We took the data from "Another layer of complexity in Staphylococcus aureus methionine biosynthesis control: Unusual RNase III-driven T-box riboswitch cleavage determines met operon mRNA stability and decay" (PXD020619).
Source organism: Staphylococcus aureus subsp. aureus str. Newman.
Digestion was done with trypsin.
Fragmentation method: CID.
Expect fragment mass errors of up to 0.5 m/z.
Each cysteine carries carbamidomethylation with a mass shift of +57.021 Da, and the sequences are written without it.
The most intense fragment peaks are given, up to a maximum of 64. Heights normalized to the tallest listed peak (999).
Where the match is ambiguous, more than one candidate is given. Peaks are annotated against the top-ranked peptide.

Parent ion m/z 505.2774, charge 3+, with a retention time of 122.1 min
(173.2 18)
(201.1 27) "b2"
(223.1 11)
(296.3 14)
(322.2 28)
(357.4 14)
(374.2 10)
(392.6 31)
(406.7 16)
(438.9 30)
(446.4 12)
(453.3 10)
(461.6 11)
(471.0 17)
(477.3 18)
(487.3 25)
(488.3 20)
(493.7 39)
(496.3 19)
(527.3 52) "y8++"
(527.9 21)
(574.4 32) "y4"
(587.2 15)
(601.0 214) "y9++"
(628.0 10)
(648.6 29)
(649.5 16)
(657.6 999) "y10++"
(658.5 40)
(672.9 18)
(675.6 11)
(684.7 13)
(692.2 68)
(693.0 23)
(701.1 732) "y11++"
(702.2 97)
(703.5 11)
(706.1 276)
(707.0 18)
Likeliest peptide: LSLFHDVQQWLK
Posterior probability: 99%
Theoretical neutral mass: 1512.8089 Da; Share of listed intensity explained: 67%; From protein: YhaN AAA domain-containing protein (NWMN_1735, A0A0H3K8Z9); Precursor neutral mass: 1512.810 Da; Residues the ladder does not order: H5-Q8, Q9-K12